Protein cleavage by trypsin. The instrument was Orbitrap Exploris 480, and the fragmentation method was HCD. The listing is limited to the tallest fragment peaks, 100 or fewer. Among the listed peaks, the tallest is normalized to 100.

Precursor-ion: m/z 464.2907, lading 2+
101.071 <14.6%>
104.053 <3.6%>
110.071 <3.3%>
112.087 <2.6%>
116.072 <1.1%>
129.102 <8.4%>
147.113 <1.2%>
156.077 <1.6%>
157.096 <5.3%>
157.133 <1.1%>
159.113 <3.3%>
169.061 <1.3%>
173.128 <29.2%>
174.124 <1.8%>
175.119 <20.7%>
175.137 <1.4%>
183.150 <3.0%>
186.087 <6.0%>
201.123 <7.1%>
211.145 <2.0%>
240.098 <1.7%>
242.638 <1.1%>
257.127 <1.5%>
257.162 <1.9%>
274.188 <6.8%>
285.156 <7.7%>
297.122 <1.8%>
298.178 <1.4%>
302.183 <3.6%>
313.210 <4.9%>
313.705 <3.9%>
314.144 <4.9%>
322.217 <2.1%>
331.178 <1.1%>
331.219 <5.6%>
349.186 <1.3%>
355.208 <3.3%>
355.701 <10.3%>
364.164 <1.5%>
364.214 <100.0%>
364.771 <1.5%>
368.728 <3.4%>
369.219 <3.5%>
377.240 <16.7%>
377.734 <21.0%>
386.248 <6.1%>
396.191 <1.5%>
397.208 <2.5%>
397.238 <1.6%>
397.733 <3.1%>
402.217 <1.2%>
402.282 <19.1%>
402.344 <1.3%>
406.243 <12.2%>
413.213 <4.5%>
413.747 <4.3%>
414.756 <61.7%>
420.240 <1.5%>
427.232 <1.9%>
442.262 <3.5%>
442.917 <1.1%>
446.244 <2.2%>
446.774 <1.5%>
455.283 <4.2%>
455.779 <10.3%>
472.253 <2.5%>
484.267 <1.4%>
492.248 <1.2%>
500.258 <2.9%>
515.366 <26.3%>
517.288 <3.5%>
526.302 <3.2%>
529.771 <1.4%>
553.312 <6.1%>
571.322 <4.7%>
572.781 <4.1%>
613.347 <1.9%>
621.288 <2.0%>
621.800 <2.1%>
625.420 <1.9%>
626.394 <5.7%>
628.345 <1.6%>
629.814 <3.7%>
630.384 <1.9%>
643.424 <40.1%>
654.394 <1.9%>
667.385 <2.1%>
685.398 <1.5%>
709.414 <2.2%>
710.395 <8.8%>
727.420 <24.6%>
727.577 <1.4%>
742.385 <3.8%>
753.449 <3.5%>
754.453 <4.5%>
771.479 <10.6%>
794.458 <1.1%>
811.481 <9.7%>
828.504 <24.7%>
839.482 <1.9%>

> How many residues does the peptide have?
Its length is 8 residues.

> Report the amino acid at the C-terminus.
Arginine, written R.

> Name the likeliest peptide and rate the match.
VGQQIKVR [99%]

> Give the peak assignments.
imm(Q) at 101.071; imm(R-NH3) at 112.087; a2 at 129.102; b2 at 157.096; y1 at 175.119; GQ internal at 186.087; a3 at 257.162; y2 at 274.188; b3 at 285.156; y5-NH3++ at 313.705; GQQ internal at 314.144; y5++ at 322.217; y6-NH3++ at 377.734; y6++ at 386.248; b4-NH3 at 396.191; y3 at 402.282; y7-NH3++ at 406.243; b4 at 413.213; y7++ at 414.756; GQQI internal at 427.232; precursor-H2O++ at 455.283; precursor-NH3++ at 455.779; y4 at 515.366; b5 at 526.302; y5-NH3 at 626.394; y5 at 643.424; b6 at 654.394; y6-NH3 at 754.453; y6 at 771.479; y7-NH3 at 811.481; y7 at 828.504